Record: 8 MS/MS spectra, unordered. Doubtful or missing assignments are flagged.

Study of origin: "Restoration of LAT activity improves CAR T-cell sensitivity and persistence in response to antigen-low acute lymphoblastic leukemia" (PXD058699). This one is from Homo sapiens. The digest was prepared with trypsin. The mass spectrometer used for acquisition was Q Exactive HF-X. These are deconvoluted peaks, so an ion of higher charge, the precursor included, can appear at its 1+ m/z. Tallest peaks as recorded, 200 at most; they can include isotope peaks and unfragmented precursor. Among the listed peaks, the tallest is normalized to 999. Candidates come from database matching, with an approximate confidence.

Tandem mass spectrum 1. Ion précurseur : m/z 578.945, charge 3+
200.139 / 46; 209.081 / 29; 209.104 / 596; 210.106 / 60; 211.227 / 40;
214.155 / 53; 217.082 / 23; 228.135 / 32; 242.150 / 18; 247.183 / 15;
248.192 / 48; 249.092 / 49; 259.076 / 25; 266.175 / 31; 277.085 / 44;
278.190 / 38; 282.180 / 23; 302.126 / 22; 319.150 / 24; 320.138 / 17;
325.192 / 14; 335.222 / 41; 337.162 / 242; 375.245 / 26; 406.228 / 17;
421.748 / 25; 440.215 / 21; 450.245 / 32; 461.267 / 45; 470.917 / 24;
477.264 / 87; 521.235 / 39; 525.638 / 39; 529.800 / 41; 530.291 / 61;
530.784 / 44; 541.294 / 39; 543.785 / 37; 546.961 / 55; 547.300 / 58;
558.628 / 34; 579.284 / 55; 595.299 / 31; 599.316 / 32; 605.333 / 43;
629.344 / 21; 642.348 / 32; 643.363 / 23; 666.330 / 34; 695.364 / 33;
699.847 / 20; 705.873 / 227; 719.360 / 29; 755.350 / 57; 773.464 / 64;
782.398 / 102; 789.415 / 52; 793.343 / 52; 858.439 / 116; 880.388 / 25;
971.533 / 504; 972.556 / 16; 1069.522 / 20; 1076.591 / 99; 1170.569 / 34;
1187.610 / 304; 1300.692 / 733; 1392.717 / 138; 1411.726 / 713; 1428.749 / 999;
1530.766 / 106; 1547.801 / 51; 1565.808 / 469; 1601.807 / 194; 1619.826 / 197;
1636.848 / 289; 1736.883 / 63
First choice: AHQITDES(+79.97)LESTR(+6.02)R(+6.02)
Posterior probability: 95%
Competing matches: none in contention
Matched intensity: 53% | Protein match: Synaptosomal-associated protein 23 (SNAP23, O00161)
Labelled peaks: y12-H3PO4 1428.75 | y11-H3PO4 1300.69 | b2 209.10 | y8-H3PO4 971.53 | y13-H3PO4 1565.81 | y10-H3PO4 1187.61 | b3 337.16 | y6 773.46 | b2 13C 210.11 | y12-NH3²⁺ 755.35 | int(QI-CO) 214.16 | y9-H3PO4²⁺ 543.79 | b6 666.33 | b4 450.25 | y4²⁺ 266.18 | y7-H3PO4²⁺ 421.75 | b3-H2O 319.15 | int(TD) 217.08 | y5-NH3 643.36 | y11²⁺ 699.85 | y8 1069.52 | int(QI) 242.15 | b3-NH3 320.14

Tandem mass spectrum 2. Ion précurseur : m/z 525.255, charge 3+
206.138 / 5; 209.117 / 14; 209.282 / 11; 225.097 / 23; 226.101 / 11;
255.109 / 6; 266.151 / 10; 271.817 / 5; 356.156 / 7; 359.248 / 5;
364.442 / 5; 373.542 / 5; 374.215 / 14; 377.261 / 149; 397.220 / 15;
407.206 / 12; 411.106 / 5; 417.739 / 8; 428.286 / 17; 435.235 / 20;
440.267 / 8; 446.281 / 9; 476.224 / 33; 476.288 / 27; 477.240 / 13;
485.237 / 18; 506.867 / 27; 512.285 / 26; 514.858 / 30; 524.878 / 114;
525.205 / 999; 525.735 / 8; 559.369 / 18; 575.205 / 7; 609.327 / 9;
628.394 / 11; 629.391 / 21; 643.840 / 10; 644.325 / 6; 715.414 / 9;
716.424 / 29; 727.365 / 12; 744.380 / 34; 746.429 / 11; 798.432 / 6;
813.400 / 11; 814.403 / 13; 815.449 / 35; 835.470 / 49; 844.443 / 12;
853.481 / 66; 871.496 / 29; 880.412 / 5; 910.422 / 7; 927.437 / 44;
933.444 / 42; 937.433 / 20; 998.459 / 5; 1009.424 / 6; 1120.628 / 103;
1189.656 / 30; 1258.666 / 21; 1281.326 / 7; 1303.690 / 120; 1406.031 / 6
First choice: TANS(+79.97)PGSGAR(+6.02)PDPVR(+6.02)
Posterior probability: 85%
Competing matches: none in contention
Matched intensity: 18% | Protein match: Probable ATP-dependent RNA helicase DDX10 (DDX10, Q13206)
Labelled peaks: y3 377.26 | y13-H3PO4 1303.69 | y11 1120.63 | y12-H3PO4 1189.66 | y10²⁺ 512.29 | y8²⁺ 440.27 | b4-H3PO4 356.16 | y12²⁺ 644.33 | y3-H2O 359.25

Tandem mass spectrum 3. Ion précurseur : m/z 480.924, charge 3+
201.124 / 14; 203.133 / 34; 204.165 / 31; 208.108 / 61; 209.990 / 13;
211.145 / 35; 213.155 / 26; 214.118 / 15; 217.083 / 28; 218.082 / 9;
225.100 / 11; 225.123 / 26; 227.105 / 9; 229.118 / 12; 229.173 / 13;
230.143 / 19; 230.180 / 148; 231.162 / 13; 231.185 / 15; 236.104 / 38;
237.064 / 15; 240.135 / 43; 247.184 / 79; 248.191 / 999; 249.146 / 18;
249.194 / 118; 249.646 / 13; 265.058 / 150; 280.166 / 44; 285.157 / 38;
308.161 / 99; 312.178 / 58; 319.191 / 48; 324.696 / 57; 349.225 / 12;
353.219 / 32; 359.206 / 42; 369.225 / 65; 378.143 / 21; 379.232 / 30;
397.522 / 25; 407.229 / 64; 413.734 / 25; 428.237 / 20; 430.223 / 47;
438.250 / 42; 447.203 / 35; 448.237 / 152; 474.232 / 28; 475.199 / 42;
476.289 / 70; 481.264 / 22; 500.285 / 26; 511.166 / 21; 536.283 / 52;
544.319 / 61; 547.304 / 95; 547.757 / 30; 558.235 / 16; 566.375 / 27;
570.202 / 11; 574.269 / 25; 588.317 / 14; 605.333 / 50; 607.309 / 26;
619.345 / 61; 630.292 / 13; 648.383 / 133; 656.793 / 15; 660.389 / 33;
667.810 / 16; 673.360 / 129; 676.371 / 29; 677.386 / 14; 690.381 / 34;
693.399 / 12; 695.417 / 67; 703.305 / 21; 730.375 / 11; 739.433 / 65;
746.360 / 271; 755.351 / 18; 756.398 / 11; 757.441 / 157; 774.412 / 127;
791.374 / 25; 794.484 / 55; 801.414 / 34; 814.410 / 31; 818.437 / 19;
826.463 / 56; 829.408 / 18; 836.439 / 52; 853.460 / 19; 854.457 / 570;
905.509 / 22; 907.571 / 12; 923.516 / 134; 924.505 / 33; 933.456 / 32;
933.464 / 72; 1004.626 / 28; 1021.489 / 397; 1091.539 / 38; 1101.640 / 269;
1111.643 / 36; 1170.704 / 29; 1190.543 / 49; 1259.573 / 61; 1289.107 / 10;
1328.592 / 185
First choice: TAPS(+79.97)PLVEAK(+4.03)DPK(+4.03)
Posterior probability: 70%
Competing matches: T(+79.97)APSPLVEAK(+4.03)DPK(+4.03) [30%]
The doubt is over which residue is modified.
Protein match: DENN domain-containing protein 1A (DENND1A, Q8TEH3)
Labelled peaks (top candidate): y2 248.19 | int(EAK(+4.03)D) 448.24 | y2-H2O 230.18 | y2 13C 249.19 | y6 695.42 | y7 794.48 | int(AK(+4.03)D) 319.19 | int(PS(+79.97)PL) 475.20 | y11-H3PO4 1170.70 | y9 1004.63 | y5 566.38 | int(S(+79.97)PL) 378.14 | int(PS(+79.97)PLVE) 703.31 | y2-H2O 13C 231.19 | y2-NH3 231.16 | y8 907.57

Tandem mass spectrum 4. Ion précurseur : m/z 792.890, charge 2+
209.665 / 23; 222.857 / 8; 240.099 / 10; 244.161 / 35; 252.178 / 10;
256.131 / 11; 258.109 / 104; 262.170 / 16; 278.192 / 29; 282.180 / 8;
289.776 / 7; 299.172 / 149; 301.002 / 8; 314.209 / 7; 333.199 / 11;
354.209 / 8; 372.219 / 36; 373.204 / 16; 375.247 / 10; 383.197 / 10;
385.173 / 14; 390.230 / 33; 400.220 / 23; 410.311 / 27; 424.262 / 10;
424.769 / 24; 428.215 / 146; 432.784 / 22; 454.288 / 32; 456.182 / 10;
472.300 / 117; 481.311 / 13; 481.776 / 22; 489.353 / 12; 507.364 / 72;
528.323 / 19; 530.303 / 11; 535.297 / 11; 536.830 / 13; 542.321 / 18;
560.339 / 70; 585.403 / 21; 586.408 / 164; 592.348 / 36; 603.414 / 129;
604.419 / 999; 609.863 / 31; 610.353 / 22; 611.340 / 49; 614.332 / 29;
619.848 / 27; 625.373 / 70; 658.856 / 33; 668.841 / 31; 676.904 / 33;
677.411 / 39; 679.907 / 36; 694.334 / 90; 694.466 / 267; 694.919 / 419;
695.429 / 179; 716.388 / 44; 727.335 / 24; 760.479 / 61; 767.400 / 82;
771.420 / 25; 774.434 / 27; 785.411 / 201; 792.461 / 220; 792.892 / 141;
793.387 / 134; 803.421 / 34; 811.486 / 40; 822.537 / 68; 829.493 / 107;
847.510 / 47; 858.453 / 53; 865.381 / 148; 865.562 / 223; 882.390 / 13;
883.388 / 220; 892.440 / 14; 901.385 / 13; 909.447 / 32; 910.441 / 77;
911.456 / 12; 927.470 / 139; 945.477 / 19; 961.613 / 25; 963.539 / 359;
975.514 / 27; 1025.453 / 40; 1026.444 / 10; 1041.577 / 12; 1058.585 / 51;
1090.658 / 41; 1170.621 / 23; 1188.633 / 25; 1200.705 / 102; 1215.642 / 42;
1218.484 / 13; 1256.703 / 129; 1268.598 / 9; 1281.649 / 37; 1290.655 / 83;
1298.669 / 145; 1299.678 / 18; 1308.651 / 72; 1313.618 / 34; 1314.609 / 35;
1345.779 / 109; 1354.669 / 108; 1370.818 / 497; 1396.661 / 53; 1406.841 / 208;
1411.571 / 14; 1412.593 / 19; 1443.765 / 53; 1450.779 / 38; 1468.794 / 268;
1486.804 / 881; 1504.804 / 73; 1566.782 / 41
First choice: AVQEK(+4.03)S(+79.97)SS(+79.97)PPPR(+6.02)K(+4.03)
Posterior probability: 99%
Competing matches: none in contention
Matched intensity: 26% | Protein match: Thyroid hormone receptor-associated protein 3 (THRAP3, Q9Y2W1)
Labelled peaks: y5 604.42 | b8-H3PO4 883.39 | b3 299.17 | b4 428.22 | prec²⁺ 792.89 | y8-H3PO4 927.47 | y4 507.36 | b5 560.34 | y7-H3PO4 760.48 | y7 858.45 | y11-H2O 1396.66 | b7-H3PO4 716.39 | y8 1025.45 | int(QEK(+4.03)-H2O) 372.22 | int(QEK(+4.03)) 390.23 | y11-H3PO4²⁺ 658.86 | int(PPPR(+6.02)) 454.29 | b12-H3PO4²⁺ 668.84 | y3 410.31 | y10-H3PO4 1188.63 | y6 771.42 | b6 727.34 | a4 400.22 | b5-H2O 542.32 | y4-H2O 489.35 | y9-H3PO4²⁺ 530.30 | y10-H2O 1268.60

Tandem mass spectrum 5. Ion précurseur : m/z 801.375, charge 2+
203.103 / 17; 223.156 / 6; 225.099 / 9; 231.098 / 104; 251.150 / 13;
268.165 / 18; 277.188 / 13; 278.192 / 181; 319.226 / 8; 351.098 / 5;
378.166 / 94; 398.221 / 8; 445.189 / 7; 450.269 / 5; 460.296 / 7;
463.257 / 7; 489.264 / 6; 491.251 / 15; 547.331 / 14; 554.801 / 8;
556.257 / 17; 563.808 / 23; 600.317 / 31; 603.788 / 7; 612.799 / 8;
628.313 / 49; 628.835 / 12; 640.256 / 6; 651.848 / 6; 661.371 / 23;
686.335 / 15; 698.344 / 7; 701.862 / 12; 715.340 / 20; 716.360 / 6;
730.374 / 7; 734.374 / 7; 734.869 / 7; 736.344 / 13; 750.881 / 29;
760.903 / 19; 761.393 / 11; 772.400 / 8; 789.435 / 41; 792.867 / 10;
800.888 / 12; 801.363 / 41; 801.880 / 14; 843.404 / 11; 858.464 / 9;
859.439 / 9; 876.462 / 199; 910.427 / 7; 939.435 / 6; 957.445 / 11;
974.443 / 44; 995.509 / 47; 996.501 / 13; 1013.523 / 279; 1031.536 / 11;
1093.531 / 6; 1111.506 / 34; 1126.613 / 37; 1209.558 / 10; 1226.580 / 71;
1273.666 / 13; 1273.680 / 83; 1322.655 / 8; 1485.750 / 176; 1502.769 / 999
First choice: TEFLHSQNSLS(+79.97)PR(+6.02)
Posterior probability: 85%
Competing matches: TEFLHSQNS(+79.97)LSPR(+6.02) [15%]
The doubt is over which residue is modified.
Matched intensity: 49% | Protein match: Signal-induced proliferation-associated protein 1 (SIPA1, Q96FS4)
Labelled peaks (top candidate): y9-H3PO4 1013.52 | y8-H3PO4 876.46 | y2 278.19 | b2 231.10 | b3 378.17 | y11-H3PO4 1273.68 | b11-H3PO4 1226.58 | b5 628.31 | y8 974.44 | y7-H3PO4 789.44 | y10-H3PO4 1126.61 | y9 1111.51 | a5 600.32 | y10-H3PO4²⁺ 563.81 | y6-H3PO4 661.37 | b6 715.34 | y9²⁺ 556.26 | a2 203.10 | b4 491.25 | y11²⁺ 686.34 | y5-H3PO4 547.33 | int(LH) 251.15 | y12-H3PO4²⁺ 701.86 | b7 843.40 | b8 957.45 | prec-NH3²⁺ 792.87 | int(HS) 225.10 | int(FLH) 398.22 | y10²⁺ 612.80 | a4 463.26 | y4-H3PO4 460.30 | y10-H2O²⁺ 603.79 | y3 445.19 | int(LH-CO) 223.16 | b8-H2O 939.44

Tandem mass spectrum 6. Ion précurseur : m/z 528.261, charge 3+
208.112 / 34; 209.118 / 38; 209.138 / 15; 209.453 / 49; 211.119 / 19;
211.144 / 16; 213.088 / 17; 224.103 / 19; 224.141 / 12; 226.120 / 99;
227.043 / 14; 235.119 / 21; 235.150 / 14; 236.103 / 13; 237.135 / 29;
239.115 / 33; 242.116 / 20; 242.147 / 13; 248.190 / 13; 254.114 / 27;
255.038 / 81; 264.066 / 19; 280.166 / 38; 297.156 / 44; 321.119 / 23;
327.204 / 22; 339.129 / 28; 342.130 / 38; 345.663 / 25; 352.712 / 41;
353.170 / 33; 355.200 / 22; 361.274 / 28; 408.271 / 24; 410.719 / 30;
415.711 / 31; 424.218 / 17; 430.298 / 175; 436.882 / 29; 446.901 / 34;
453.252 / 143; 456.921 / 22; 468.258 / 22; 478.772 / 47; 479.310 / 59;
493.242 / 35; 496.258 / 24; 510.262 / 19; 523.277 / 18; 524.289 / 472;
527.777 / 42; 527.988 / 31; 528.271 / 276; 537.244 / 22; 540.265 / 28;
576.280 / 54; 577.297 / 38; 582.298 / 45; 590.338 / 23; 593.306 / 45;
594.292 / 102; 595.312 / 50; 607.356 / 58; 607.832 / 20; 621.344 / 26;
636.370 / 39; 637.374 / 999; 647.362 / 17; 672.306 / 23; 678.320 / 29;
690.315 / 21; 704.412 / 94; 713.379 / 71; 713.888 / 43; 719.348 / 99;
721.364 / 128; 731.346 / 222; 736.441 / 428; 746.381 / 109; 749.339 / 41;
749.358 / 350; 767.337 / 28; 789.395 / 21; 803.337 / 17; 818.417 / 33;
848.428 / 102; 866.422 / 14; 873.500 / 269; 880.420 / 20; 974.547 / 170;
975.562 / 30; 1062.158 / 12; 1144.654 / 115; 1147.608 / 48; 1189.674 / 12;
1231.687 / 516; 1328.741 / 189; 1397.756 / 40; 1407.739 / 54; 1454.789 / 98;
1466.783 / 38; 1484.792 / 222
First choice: SS(+79.97)PSGITHVIASNAR(+6.02)
Posterior probability: 55%
Competing matches: S(+79.97)SPSGITHVIASNAR(+6.02) [45%]
The doubt is over which residue is modified.
Protein match: SMC5-SMC6 complex localization factor protein 1 (SLF1, Q9BQI6)
Labelled peaks (top candidate): y6 637.37 | y12 1231.69 | y5 524.29 | y7 736.44 | b8-H3PO4 749.36 | y8 873.50 | y13 1328.74 | y9 974.55 | y4 453.25 | y11 1144.65 | b9-H3PO4 848.43 | b2 255.04 | y9-H2O²⁺ 478.77 | int(PSGITH) 593.31 | y14-H3PO4 1397.76 | int(TH) 239.12 | int(HV) 237.14 | b3-H3PO4 254.11 | int(PSGI) 355.20 | y12-NH3²⁺ 607.83 | int(PSG) 242.12 | int(TH-CO) 211.12 | int(PSG-H2O) 224.10 | int(HV-CO) 209.14 | a2 227.04 | y2-NH3 235.15

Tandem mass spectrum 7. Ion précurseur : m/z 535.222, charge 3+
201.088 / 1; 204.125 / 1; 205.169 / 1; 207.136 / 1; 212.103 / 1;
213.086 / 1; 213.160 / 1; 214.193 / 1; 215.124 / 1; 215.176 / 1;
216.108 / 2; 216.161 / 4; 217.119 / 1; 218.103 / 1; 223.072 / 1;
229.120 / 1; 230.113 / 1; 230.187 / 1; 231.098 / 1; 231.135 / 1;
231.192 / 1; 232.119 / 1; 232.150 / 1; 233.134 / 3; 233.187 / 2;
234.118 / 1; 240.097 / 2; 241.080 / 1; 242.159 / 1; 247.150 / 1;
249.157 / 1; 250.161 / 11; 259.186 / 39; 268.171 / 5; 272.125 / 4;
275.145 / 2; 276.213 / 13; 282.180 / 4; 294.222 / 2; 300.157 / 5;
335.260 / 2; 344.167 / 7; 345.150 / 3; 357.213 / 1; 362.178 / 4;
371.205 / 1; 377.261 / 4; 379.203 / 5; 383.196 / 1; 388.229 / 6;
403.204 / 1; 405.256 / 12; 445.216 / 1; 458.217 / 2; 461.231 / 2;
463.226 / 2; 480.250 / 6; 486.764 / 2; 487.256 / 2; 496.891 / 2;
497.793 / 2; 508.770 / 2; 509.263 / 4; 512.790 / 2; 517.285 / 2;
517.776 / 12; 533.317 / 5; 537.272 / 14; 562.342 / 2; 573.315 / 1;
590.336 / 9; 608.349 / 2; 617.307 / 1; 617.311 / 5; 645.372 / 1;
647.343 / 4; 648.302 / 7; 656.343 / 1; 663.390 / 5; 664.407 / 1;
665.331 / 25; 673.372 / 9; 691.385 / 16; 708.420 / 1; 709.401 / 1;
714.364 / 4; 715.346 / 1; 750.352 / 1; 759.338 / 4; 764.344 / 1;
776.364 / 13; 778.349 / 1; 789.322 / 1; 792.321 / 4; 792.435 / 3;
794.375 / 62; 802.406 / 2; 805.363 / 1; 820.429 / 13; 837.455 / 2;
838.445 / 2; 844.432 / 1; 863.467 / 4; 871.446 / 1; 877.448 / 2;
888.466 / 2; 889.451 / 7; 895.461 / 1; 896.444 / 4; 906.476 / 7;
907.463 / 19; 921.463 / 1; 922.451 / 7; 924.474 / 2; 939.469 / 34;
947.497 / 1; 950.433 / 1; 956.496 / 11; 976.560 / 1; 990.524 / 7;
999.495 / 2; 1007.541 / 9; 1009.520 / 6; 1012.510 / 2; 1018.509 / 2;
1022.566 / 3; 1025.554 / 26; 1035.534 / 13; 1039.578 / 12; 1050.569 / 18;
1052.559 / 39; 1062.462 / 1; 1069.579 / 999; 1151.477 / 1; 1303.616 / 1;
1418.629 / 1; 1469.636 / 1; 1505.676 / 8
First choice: unidentified

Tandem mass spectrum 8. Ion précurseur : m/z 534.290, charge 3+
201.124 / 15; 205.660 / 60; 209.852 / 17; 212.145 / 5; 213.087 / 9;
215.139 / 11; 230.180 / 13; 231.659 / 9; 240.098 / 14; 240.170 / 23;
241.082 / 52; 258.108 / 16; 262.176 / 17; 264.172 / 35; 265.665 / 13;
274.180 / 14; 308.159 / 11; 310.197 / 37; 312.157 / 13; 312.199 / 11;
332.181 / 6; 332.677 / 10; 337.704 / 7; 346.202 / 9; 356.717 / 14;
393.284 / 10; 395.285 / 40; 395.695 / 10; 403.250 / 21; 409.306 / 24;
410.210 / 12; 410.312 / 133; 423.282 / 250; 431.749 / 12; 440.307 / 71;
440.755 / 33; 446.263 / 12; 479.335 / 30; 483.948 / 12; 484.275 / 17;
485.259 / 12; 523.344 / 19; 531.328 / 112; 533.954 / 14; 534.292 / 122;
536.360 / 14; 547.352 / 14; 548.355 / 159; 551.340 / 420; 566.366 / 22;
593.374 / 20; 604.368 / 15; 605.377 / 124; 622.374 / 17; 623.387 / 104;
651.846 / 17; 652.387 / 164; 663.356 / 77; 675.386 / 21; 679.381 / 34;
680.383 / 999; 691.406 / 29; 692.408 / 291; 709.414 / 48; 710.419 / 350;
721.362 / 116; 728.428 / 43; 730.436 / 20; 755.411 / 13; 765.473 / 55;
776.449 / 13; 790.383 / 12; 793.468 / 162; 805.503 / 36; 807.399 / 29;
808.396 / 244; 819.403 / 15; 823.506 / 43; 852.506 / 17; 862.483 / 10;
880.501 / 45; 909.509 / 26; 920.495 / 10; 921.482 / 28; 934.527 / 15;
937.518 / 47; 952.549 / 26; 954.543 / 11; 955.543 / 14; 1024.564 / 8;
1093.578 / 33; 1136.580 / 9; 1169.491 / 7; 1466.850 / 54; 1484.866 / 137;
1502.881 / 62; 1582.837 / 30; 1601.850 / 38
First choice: R(+6.02)FIQELSGSS(+79.97)PK(+4.03)R(+6.02)
Posterior probability: 98%
Competing matches: none in contention
Matched intensity: 67% | Protein match: Transcription factor AP-4 (TFAP4, Q01664)
Labelled peaks: b5 680.38 | b4 551.34 | y7-H3PO4 710.42 | b3 423.28 | y7 808.40 | a5 652.39 | b6 793.47 | y3 410.31 | prec³⁺ 534.29 | y6 721.36 | y6-H3PO4 623.39 | b5-NH3 663.36 | y3²⁺ 205.66 | a6 765.47 | b8 937.52 | b7 880.50 | y8-H3PO4 823.51 | a3 395.29 | b2 310.20 | b7²⁺ 440.76 | b10-H3PO4 1093.58 | y4-H3PO4 479.34 | y8 921.48 | y9-H3PO4 952.55 | y4-H3PO4²⁺ 240.17 | y5-H3PO4 566.37 | a4 523.34 | int(IQEL) 484.28 | a7 852.51 | int(QE) 258.11 | int(LS) 201.12 | int(QE-H2O) 240.10 | int(PK(+4.03)) 230.18 | b7-H2O²⁺ 431.75 | y7-H2O 790.38 | y6-H3PO4²⁺ 312.20 | b8-NH3 920.50 | y3-NH3 393.28 | y5²⁺ 332.68 | y7-H2O²⁺ 395.70 | b7-H2O 862.48 | b5-NH3²⁺ 332.18 | b3²⁺ 212.15